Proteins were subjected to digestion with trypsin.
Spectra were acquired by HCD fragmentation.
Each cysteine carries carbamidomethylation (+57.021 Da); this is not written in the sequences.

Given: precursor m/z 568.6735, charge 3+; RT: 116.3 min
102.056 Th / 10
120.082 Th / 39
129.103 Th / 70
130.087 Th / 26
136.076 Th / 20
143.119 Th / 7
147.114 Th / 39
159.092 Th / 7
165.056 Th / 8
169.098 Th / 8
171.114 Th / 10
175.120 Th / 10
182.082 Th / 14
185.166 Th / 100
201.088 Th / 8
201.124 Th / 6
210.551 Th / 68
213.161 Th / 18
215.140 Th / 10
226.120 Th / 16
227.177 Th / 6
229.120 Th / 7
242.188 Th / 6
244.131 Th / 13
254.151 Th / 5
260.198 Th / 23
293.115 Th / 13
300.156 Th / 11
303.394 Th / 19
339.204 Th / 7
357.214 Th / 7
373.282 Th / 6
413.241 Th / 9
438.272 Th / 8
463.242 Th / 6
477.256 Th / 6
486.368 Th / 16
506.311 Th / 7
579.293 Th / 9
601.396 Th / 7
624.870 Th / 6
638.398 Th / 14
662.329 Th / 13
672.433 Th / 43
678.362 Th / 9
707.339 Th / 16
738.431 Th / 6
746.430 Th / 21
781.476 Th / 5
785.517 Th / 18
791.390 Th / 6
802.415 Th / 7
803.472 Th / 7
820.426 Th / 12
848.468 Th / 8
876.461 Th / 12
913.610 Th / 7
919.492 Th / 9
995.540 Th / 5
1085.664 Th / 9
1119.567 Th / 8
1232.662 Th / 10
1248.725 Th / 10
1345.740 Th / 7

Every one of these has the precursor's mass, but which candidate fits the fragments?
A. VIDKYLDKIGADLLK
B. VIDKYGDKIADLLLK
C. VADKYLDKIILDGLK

Answer: B
Series b and y, matched ions: 8 for A, 15 for B and 3 for C.

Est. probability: 0.99
Peaks accounted for:
y1: 147.114
y2: 260.198
y3: 373.282
y4: 486.368
y5: 601.396
y6: 672.433
y7: 785.517
y8: 913.610
y10: 1085.664
y11: 1248.725
y11++: 624.870
y13++: 746.430
b2: 213.161
b7: 791.390
b8: 919.492
y1-H2O: 129.103
y1-NH3: 130.087
y2-H2O: 242.188
y9-NH3++: 506.311
b4-H2O: 438.272
a2: 185.166
ID-CO internal: 201.124
LL internal: 227.177
ID internal: 229.120
DK internal: 244.131
IAD internal: 300.156
IDK internal: 357.214
IADL internal: 413.241
immonium Y: 136.076